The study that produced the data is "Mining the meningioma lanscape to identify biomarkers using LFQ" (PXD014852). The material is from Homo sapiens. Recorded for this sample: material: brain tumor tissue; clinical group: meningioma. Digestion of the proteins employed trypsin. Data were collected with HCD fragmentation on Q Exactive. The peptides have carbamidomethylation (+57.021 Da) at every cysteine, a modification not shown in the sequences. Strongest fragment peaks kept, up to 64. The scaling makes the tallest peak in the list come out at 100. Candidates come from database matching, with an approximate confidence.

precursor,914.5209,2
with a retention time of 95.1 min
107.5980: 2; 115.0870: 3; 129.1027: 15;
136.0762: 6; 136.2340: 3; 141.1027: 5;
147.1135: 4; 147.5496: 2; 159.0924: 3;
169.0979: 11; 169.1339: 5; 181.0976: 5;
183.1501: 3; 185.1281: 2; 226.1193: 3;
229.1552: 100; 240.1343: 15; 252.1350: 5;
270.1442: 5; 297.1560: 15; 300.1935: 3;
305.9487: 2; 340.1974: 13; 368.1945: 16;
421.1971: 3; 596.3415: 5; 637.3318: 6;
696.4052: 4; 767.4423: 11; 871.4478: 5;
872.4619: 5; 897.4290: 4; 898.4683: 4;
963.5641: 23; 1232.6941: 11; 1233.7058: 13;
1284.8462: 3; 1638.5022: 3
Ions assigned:
229.1552	y2 +PL
300.1935	y3 +A
596.3415	y7
696.4052	b8
767.4423	b9 +A
963.5641	b11 +PV
1232.6941	b14 +PTA
141.1027	internal PA-28
169.0979	internal PA
226.1193	internal GAP
240.1343	internal PAA
252.1350	internal PTA-18
270.1442	internal PTA
297.1560	internal PAAG
368.1945	internal PAAGA
1233.7058	b14 isotope
Peptide call: KPAAGLSAAPVPTAPAAGAPL (0.90)
Calculated monoisotopic mass: 1827.0254 Da
Precursor mass error: +1.0 ppm
Intensity explained: 71%
Bonds covered: 6 of 20
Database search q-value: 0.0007
Protein: Reticulon-4 (RTN4, Q9NQC3)
Residues: 58-78
Organism: Homo sapiens
Peptide ends: one end was not made by the enzyme
Residues the ladder does not order: K1-A8, P10-V11, P12-A14, P15-G18, P20-L21